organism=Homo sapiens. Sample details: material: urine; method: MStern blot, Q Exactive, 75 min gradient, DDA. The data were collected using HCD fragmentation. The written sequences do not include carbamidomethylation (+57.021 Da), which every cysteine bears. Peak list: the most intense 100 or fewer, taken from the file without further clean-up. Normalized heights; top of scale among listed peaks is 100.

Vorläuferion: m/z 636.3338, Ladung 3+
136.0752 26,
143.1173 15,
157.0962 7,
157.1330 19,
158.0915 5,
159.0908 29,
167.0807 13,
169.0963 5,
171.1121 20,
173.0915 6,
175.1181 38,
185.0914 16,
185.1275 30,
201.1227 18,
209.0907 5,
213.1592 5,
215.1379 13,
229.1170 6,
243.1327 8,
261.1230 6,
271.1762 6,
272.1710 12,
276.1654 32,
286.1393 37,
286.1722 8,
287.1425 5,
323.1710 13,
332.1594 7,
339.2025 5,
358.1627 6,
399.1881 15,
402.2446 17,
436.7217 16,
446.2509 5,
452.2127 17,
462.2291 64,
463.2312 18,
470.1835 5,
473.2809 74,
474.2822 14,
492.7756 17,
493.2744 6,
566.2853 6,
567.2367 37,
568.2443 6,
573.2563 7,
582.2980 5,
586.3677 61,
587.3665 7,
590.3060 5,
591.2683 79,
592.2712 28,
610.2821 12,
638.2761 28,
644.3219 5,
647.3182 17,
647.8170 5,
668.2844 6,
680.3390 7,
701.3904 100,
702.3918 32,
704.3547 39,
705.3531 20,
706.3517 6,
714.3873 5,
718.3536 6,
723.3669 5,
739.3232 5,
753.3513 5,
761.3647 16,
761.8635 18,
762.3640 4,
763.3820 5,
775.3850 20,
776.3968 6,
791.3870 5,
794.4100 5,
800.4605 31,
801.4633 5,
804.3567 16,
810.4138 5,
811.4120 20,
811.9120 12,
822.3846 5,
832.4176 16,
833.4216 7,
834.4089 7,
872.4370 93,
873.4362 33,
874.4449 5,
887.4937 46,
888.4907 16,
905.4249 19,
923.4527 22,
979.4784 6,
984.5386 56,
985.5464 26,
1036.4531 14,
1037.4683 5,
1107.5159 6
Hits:
  LATPPQEDAPSVDIANIR, probability 0.99
Modifications: none; Elemental formula: C82H135N23O29; Calculated monoisotopic mass: 1905.9796 Da; Error: -0.0 ppm; Cleavages seen: 10 of 17; Source protein: Transketolase (TKT, P29401); Location: 285-302; Observed mass: 1905.980 Da
Explained peaks:
- 175.1181: y1
- 402.2446: y3
- 473.2809: y4
- 586.3677: y5
- 701.3904: y6
- 800.4605: y7
- 887.4937: y8
- 984.5386: y9
- 492.7756: y9 2+
- 811.4120: y15 2+
- 185.1275: b2
- 286.1722: b3
- 923.4527: b9
- 1107.5159: b11
- 158.0915: y1-NH3
- 271.1762: y2-NH3
- 834.4089: b8-H2O
- 905.4249: b9-H2O
- 157.1330: a2
- 323.1710: internal-PPQ
- 399.1881: internal-PSVD
- 452.2127: internal-PPQE
- 470.1835: internal-PQED
- 567.2367: internal-PPQED
- 638.2761: internal-PPQEDA
- 474.2822: y4 isotope
- 493.2744: y9 2+ isotope
- 568.2443: internal-PPQED isotope
- 587.3665: y5 isotope
- 702.3918: y6 isotope
- 801.4633: y7 isotope
- 811.9120: y15 2+ isotope
- 888.4907: y8 isotope
- 985.5464: y9 isotope